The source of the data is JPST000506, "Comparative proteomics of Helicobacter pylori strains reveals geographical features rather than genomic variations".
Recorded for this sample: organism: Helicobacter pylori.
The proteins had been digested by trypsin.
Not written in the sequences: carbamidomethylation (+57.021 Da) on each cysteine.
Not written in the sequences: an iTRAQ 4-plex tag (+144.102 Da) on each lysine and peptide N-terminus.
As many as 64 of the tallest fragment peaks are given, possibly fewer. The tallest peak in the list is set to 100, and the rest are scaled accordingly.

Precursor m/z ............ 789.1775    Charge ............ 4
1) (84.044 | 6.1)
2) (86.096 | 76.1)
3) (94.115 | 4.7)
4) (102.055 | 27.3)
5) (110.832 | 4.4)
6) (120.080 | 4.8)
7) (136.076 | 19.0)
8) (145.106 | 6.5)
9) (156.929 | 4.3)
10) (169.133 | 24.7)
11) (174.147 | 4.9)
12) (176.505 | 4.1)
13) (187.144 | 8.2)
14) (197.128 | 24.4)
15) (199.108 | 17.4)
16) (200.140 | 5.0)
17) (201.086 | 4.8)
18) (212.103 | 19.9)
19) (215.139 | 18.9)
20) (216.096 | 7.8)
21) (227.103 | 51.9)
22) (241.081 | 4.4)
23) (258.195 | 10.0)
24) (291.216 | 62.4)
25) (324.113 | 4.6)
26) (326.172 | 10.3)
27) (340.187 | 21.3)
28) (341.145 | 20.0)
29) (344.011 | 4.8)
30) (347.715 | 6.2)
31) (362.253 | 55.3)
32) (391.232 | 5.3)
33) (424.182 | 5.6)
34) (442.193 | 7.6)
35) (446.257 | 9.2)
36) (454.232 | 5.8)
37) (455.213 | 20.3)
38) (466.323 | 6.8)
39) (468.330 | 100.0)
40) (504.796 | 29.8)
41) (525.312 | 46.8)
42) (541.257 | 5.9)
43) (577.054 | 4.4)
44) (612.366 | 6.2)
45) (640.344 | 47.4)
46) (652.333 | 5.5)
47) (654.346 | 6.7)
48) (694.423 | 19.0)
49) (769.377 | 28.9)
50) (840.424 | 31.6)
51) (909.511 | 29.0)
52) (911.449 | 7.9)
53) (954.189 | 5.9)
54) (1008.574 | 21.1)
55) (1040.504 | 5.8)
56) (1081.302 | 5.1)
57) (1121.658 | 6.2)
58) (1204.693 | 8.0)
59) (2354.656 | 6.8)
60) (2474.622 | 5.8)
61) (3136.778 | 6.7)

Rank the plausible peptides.
LPIPESQVITINPELPVEEAAEDYAK (confidence 0.99)

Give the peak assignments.
y1 (291.22), y2 (362.25), y3 (525.31), y4 (640.34), y5 (769.38), y6 (840.42), y7 (911.45), y8 (1040.50), b1 (258.20), b3 (468.33), b5 (694.42), b7 (909.51), b8 (1008.57), b9 (1121.66), b10-H2O (1204.69), internal-PV-CO (169.13), internal-IT-CO (187.14), internal-PV (197.13), internal-PE-CO (199.11), internal-EA (201.09), internal-NP (212.10), internal-IT (215.14), internal-SQ (216.10), internal-PE (227.10), internal-PVE (326.17), internal-IPE (340.19), internal-NPE (341.15), internal-PESQ (442.19), internal-INPE (454.23), internal-PVEE (455.21), internal-PESQV (541.26), internal-PIPESQ (652.33), internal-PESQVI (654.35), imm. E-H2O (84.04), imm. L/I (86.10), imm. E (102.06), imm. Y (136.08)

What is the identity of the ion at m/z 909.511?
Peak m/z 909.511 -> b7: the first 7 residues (LPIPESQ), charge 1+.